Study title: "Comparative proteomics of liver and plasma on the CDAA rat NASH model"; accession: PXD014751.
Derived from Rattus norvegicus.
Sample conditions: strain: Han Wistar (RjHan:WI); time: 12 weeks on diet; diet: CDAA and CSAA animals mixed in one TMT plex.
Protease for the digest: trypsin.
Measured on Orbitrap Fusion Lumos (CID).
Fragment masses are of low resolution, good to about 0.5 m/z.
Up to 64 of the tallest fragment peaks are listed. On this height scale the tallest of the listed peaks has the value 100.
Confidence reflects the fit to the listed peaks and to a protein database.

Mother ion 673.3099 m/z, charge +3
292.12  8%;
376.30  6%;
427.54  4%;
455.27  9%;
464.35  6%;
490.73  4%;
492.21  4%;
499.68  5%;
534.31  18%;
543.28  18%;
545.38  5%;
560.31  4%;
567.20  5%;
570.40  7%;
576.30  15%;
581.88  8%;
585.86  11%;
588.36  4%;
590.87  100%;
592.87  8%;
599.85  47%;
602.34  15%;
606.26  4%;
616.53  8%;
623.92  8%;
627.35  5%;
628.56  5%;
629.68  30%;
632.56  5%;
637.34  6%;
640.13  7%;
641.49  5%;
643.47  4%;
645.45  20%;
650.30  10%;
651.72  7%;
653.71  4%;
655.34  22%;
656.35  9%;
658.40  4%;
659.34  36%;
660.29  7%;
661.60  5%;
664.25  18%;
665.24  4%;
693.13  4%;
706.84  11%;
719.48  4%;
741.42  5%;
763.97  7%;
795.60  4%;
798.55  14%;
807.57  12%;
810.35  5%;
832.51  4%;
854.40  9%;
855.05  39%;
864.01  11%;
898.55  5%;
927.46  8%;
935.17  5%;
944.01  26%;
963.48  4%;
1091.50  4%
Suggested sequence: (+229.16)-M(+15.99)GFC(+57.02)SVQEDINSLC(+57.02)L
Probability: 0.90
Molecular formula: C81[13C]4H137N20[15N]O29S3
Precursor mass error: -3.9 ppm
Explained intensity: 26%
Cleavages seen: 10 of 14
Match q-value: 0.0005
Source protein: Hydroxymethylglutaryl-CoA synthase, mitochondrial (Hmgcs2, P22791)
Organism: Rattus norvegicus
Observed mass: 2016.908 Da
Fragment ions: 292.12: y2, 492.21: y4, 606.26: y5, 719.48: y6, 963.48: y8, 1091.50: y9, 741.42: b4, 927.46: b6, 592.87: b8²⁺, 650.30: b9²⁺, 706.84: b10²⁺, 763.97: b11²⁺, 807.57: b12²⁺, 864.01: b13²⁺, 944.01: b14²⁺, 588.36: y5-H2O, 810.35: b5-H2O, 798.55: b12-H2O²⁺, 855.05: b13-H2O²⁺